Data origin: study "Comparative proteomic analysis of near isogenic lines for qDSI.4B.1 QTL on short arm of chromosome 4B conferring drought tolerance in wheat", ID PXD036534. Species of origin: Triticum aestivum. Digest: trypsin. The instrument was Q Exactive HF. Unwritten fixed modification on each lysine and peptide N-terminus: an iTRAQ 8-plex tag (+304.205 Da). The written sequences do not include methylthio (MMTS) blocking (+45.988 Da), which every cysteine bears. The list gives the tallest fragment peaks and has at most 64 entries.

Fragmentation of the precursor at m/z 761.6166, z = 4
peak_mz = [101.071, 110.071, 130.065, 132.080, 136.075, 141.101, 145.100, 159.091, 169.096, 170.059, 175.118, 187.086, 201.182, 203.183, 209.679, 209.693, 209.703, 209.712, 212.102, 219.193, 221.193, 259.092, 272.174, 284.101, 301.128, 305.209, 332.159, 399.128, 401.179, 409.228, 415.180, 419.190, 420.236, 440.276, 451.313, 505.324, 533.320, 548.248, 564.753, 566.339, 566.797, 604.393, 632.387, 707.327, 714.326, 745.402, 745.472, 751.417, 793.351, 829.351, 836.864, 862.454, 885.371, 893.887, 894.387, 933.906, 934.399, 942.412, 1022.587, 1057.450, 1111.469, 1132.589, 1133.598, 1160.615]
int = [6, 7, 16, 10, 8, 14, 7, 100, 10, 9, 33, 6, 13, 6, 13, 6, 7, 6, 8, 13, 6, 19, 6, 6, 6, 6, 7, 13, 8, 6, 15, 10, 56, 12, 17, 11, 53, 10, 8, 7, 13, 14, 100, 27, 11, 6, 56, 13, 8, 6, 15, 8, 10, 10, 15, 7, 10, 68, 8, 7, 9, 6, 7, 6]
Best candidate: DLVLWNDPNSGDWVALDDRCPHR [uncertain, 50%]; alternatively DLVIWNDPNSGDWVALDDRCPHR [uncertain, 50%]
I/L variants: identical fragment masses.
Measured neutral mass: 3042.437 Da
Fragment annotation (top candidate):
110.071 → imm H
159.091 → imm W
175.118 → y1
212.102 → internal PN
301.128 → internal WN
305.209 → tag ion
401.179 → internal DWV
409.228 → y3
415.180 → y6++
420.236 → b1
505.324 → a2
533.320 → b2
564.753 → y9++
604.393 → a3
632.387 → b3
707.327 → y11++
714.326 → y5
745.472 → b4
793.351 → y13++
829.351 → y6
836.864 → y14++
885.371 → y15-NH3++
893.887 → y15++
894.387 → y15++ isotope
933.906 → y16-NH3++
942.412 → y16++
1111.469 → y9-NH3
1160.615 → b7